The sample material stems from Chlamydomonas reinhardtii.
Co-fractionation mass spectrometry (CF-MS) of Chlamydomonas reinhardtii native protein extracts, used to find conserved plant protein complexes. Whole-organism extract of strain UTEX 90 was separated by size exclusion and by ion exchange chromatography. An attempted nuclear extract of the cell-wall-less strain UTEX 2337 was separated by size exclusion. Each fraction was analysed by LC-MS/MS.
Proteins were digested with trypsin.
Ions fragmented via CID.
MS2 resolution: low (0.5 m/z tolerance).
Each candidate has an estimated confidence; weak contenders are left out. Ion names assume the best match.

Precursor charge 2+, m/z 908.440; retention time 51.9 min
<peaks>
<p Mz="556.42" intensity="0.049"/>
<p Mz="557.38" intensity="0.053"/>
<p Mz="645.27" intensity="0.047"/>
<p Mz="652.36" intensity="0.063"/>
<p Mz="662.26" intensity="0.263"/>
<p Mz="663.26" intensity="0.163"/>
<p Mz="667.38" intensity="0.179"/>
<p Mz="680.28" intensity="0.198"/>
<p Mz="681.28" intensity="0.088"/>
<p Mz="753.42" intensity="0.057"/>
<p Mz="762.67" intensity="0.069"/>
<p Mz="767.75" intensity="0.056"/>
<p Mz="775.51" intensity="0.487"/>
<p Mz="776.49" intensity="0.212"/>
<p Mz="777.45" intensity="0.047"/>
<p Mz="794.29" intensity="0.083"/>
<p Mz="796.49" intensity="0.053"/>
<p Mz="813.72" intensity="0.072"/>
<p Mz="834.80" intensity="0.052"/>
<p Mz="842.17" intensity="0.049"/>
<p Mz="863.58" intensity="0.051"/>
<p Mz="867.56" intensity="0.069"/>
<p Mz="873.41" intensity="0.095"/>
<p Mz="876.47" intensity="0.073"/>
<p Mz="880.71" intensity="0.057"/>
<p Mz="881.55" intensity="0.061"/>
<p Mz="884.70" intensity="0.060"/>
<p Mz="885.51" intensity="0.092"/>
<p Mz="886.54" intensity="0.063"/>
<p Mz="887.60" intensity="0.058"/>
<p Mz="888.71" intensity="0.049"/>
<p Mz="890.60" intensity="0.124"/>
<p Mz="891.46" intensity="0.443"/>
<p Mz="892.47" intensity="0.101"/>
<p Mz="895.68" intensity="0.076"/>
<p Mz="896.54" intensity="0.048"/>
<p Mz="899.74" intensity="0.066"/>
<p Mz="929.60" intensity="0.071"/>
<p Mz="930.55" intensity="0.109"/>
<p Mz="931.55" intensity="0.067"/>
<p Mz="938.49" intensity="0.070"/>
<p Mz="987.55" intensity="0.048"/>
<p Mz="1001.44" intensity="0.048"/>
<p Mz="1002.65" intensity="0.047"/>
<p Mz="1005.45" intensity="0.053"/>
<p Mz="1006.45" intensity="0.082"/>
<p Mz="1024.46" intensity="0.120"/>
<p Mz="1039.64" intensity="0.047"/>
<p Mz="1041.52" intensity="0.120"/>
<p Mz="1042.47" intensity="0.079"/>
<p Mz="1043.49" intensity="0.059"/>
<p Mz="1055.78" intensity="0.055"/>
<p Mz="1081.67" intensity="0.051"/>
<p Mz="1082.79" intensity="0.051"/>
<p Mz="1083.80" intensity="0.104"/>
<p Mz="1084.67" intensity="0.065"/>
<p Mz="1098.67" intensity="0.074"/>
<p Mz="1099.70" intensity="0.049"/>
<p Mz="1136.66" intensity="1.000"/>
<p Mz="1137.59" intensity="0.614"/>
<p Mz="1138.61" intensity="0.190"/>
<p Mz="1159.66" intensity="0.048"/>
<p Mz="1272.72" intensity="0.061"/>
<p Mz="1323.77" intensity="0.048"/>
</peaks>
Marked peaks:
652.36: a5
662.26: b5-H2O
680.28: b5
681.28: b5 M+1
775.51: y6
776.49: y6 M+1
938.49: y7
1024.46: b8-NH3
1039.64: y8
1041.52: b8
1042.47: b8 M+1
1136.66: y9
1137.59: y9 M+1
Ranked matches: {"EYSNWPTYPQLYVR": 0.99}
Chemical formula: C86H118N20O24; Share of listed intensity explained: 46%; From protein: Thioredoxin domain-containing protein (CHLRE_04g232602v5, A0A2K3DV02); Protein positions: 342-355; Organism: Chlamydomonas reinhardtii; Measured neutral mass: 1814.865 Da; Stretches of unproven order: E1-W5, P9-R14